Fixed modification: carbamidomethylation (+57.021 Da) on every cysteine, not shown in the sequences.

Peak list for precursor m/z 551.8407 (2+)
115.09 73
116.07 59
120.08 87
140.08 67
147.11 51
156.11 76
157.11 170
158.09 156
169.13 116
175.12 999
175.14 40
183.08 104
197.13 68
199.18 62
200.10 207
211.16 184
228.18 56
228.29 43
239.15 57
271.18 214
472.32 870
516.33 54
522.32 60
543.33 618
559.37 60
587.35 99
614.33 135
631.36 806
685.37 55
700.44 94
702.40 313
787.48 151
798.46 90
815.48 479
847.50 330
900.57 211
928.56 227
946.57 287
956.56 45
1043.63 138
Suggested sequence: RVFLDALLR, high
Calculated monoisotopic mass: 1101.6659 Da; Precursor mass error: +0.9 ppm; Bond coverage: 8 of 8; Order not fixed by the main ion series: none
Assignments:
120.08,imm F
157.11,y1-H2O+
158.09,y1-NH3+
175.12,y1+
228.18,a2+
239.15,b2-NH3+
271.18,y2-NH3+
472.32,y4+
516.33,b4+
543.33,parent-NH3++
587.35,y5+
614.33,b5-NH3+
631.36,b5+
685.37,b6-NH3+
700.44,y6+
702.40,b6+
787.48,a7+
798.46,b7-NH3+
815.48,b7+
847.50,y7+
900.57,a8+
928.56,b8+
946.57,y8+

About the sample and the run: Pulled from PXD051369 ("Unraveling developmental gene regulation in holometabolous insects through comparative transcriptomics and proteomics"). Derived from Bombyx mori. Recorded for this sample: material: whole animal; time: egg, freshly laid (white); stage: egg. Protein digestion was performed with trypsin. Fragmentation: HCD; instrument: Orbitrap Exploris 480.